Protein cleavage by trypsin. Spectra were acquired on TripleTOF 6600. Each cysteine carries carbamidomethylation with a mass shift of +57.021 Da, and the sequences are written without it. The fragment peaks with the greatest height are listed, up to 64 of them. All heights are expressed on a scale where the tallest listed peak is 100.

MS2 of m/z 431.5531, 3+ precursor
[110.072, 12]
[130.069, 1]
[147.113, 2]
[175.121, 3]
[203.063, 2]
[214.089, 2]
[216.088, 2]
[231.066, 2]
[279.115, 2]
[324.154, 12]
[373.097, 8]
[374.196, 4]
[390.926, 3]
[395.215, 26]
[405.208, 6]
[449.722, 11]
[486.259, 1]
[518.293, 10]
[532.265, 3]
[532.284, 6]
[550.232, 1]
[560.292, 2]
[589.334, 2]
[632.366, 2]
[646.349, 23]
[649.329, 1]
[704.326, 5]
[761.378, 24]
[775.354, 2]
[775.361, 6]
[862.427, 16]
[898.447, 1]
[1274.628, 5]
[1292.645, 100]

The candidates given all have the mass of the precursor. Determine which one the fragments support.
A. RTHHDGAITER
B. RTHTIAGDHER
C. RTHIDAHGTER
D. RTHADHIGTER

Pick A, RTHHDGAITER. Matched b and y ions by option: 13 for A, 4 for B, 5 for C and 5 for D.

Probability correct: 0.99
Peak labels:
110.07 → immonium H
175.12 → y1
324.15 → b5²⁺
395.22 → b3
405.21 → y3
449.72 → y8²⁺
518.29 → y4
532.27 → b4
589.33 → y5
646.35 → y6
704.33 → b6
761.38 → y7
775.36 → b7
898.45 → y8
1292.65 → prec